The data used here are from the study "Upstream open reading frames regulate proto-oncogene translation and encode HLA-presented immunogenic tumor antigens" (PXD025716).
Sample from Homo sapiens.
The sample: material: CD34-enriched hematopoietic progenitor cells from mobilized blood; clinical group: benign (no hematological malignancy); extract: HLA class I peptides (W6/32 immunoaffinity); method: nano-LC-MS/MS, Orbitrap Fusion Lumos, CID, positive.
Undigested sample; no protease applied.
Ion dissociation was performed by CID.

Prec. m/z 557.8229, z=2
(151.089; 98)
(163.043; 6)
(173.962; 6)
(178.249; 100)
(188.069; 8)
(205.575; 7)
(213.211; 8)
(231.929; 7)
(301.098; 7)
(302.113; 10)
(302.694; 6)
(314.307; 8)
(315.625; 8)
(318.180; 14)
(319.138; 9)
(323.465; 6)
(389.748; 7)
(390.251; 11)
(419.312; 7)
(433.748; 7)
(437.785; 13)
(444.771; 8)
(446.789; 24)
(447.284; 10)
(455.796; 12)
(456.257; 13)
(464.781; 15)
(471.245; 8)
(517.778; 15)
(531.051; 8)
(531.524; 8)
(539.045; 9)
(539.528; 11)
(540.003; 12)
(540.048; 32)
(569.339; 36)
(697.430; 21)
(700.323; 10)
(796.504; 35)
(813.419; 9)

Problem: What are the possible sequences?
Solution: RVAEIKVNW - high, 99%

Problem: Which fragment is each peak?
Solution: 302.113 [y2-NH3] | 319.138 [y2] | 389.748 [b7-H2O++] | 456.257 [b4] | 569.339 [b5] | 697.430 [b6] | 796.504 [b7]

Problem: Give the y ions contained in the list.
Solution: y2.

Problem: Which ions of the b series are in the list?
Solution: b4, b5, b6 and b7.

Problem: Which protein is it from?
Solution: Serine/threonine-protein kinase SMG1 (SMG1, Q96Q15), residues 2466 to 2474.